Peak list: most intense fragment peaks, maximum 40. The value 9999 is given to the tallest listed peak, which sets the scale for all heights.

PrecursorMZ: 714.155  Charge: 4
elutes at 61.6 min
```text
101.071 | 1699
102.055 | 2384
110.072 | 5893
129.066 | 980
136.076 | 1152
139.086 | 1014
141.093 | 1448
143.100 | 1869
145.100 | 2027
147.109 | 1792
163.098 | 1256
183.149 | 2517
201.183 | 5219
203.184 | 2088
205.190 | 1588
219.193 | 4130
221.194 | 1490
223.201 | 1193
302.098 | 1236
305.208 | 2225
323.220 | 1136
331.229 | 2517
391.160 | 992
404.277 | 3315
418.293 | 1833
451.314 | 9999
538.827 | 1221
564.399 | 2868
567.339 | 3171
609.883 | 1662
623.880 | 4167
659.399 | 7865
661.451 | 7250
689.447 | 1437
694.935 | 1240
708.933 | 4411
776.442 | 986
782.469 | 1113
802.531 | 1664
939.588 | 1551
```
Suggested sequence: [iTRAQ8plex]-VTIALHHGLAVFQDEGAEPLK[iTRAQ8plex] (near certain, 99%)
Modifications: an iTRAQ 8-plex tag on the N-terminus and an iTRAQ 8-plex tag on K21 | Cleavages seen: 13 of 20 | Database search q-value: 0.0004 | Specificity: one end was not made by the enzyme
Fragment matches: 451.314 -> y1; 564.399 -> y2; 661.451 -> y3; 331.229 -> y3 2+; 404.277 -> b1; 689.447 -> b4; 802.531 -> b5; 939.588 -> b6; 538.827 -> b7 2+; 567.339 -> b8 2+; 623.880 -> b9 2+; 659.399 -> b10 2+; 708.933 -> b11 2+; 782.469 -> b12 2+; 129.066 -> internal-GA; 302.098 -> internal-DEG; 391.160 -> internal-FQD; 101.071 -> Q immonium; 102.055 -> E immonium; 110.072 -> H immonium

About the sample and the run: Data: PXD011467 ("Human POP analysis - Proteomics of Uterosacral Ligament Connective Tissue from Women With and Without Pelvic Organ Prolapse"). The sample is from Homo sapiens. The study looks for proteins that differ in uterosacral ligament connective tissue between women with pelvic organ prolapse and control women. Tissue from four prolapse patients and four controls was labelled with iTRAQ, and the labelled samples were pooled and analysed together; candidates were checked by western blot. Sample conditions: material: uterosacral ligament connective tissue. Protease for the digest: trypsin. Acquisition was done on Q Exactive.